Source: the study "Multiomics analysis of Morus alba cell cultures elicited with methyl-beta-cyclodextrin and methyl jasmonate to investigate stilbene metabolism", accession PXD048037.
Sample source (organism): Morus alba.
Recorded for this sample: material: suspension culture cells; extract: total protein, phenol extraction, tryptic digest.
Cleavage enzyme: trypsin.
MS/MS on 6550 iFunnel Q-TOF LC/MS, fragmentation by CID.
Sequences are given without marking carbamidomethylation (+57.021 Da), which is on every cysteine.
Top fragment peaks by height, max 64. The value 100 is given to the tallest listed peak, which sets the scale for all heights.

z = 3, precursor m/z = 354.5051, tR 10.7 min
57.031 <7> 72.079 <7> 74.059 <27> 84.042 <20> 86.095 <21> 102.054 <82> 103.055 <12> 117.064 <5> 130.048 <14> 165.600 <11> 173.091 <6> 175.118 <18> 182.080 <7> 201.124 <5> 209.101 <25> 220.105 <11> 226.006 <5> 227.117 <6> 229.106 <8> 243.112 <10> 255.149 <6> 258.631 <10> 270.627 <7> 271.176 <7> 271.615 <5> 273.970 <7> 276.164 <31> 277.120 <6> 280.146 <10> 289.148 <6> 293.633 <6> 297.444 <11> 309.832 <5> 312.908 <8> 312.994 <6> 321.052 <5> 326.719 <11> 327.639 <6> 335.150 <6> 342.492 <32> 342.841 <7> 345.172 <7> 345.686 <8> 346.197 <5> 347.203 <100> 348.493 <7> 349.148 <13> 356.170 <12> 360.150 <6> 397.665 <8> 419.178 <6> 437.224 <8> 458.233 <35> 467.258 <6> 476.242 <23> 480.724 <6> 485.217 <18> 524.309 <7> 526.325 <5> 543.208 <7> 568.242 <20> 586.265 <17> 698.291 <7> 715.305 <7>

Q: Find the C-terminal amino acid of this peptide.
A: The residue is arginine (R).

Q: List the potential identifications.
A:
1) AHFETEATR	0.99

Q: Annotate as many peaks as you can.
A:
mz,ion
347.20,y3+
102.05,E immonium
458.23,y4-H2O+
276.16,y2+
74.06,T immonium
209.10,b2+
476.24,y4+
568.24,b5-H2O+
175.12,y1+
485.22,b4+
586.27,b5+
349.15,b6-H2O++
103.06,E immonium 13C
356.17,b3+
243.11,b4++
280.15,y5-H2O++
715.31,b6+
173.09,int AT
289.15,y5++
293.63,b5++

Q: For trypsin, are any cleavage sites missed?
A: None were missed.